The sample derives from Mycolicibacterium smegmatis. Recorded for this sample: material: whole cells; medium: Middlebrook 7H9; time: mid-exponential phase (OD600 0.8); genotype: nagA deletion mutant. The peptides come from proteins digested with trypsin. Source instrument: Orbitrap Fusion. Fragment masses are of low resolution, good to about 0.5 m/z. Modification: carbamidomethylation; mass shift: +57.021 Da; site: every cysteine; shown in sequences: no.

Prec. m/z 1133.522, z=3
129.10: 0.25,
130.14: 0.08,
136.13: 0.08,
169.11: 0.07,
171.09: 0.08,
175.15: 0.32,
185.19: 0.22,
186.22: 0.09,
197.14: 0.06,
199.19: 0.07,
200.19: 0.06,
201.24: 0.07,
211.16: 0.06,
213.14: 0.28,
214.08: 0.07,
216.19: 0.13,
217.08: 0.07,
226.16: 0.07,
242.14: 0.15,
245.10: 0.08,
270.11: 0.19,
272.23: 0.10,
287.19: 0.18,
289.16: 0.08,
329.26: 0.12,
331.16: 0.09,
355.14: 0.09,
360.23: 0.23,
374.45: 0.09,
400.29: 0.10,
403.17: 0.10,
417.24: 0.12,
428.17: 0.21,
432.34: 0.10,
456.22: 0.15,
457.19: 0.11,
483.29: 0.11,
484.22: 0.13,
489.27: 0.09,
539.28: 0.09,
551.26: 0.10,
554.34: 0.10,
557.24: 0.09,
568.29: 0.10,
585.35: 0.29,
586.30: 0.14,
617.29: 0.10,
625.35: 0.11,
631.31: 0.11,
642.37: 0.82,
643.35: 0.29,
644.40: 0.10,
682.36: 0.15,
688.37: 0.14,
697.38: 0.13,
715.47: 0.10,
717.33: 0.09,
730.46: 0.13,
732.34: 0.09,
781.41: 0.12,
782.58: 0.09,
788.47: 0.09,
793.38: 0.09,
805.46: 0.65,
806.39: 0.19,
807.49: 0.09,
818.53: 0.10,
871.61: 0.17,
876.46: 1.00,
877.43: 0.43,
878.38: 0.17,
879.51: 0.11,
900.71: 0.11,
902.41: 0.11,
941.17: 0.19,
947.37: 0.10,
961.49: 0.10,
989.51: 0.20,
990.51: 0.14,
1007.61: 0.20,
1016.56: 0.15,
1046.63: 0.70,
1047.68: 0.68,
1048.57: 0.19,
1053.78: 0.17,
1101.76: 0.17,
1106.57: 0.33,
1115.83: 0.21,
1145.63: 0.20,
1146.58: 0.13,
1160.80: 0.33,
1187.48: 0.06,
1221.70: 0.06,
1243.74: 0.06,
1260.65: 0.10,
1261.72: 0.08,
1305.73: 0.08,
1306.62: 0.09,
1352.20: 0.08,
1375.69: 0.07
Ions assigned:
y1+ 175.15
y3+ 360.23
y5+ 585.35
y6+ 642.37
y7+ 805.46
y8+ 876.46
y9+ 989.51
y10+ 1046.63
y11+ 1145.63
y12+ 1260.65
b2+ 129.10
b3+ 242.14
b7+ 697.38
y5-NH3+ 568.29
y6-NH3+ 625.35
y12-NH3+ 1243.74
a6+ 483.29
Y immonium 136.13
y5+ isotope 586.30
y6+ isotope 643.35
y7+ isotope 806.39
y8+ isotope 877.43
y9+ isotope 990.51
y11+ isotope 1146.58
y12+ isotope 1261.72
Leading candidate: AGLPDGWTSADKTGSGDYGSTNDVGIAYGPQGQR - good, 90%
Share of listed intensity explained: 42%
Bond coverage: 13 of 33
Protein: Beta-lactamase (MSMEG_2658, A0QVQ7)
Position in protein: 223-256
Organism: Mycolicibacterium smegmatis
Observed mass: 3397.544 Da
Residues whose order the peaks leave open: A1-G2, P4-W7, T8-N22, P30-Q31, G32-Q33